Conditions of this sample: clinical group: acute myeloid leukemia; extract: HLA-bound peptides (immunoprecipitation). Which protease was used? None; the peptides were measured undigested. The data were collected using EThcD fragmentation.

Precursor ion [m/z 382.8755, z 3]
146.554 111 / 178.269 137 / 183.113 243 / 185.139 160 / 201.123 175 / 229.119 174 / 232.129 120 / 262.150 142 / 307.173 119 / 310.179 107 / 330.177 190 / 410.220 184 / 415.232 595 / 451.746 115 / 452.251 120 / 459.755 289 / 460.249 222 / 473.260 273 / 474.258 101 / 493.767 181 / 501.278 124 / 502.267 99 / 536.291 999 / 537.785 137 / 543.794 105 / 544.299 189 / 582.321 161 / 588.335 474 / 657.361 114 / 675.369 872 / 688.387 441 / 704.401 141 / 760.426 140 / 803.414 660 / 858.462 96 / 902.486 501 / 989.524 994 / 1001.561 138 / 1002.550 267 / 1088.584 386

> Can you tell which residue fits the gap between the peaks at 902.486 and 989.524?
They sit 87.038 apart, and that matches serine (S) (residue mass 87.032).

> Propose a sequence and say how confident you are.
EVVDKSQVSR, 99%

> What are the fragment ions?
989.524 = c9 | 675.369 = c6 | 803.414 = c7 | 902.486 = c8 | 588.335 = c5 | 688.387 = z6 | 459.755 = y8++ | 473.260 = z4 | 460.249 = c4 | 410.220 = y7++ | 201.123 = a2 | 229.119 = b2 | 262.150 = y2 | 704.401 = y6 | 1001.561 = z9 | 501.278 = z9++ | 452.251 = c8++ isotope | 451.746 = c8++ | 310.179 = b3-H2O

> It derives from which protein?
Lethal(3)malignant brain tumor-like protein 2 (L3MBTL2, Q969R5), residues 330 to 339.